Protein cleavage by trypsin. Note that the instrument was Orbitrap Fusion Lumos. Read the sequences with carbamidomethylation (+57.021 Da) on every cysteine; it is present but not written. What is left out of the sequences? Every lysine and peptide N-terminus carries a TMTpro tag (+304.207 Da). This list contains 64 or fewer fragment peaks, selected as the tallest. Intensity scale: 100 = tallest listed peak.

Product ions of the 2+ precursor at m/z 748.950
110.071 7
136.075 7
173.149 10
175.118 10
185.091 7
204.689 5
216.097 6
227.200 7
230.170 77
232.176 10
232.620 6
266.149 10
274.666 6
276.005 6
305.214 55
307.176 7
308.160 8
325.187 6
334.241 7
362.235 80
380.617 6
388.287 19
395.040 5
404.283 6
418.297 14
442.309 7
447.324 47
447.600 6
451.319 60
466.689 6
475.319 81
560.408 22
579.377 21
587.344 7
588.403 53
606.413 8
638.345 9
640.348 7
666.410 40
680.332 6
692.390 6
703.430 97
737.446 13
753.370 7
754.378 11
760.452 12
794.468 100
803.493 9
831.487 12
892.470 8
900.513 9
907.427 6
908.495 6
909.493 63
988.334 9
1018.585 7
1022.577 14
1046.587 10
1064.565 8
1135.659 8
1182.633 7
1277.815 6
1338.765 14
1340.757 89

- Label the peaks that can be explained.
  451.319 -> y1, 579.377 -> y2, 666.410 -> y3, 737.446 -> y4, 794.468 -> y5, 909.493 -> y6, 1022.577 -> y7, 1135.659 -> y8, 362.235 -> b1, 475.319 -> b2, 588.403 -> b3, 703.430 -> b4, 760.452 -> b5, 831.487 -> b6, 1046.587 -> b8, 892.470 -> y6-17, 900.513 -> b7-18, 334.241 -> a1, 447.324 -> a2, 560.408 -> a3, 803.493 -> a6, 1018.585 -> a8, 216.097 -> int(SQ), 305.214 -> whole tag

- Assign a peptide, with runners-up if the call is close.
  1. GLLN[Deamidated]GASQK (confidence 0.99)

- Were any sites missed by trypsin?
  Zero missed sites.

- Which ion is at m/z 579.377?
  It is y2 at m/z 579.377: the last 2 residues (QK), charge 1+.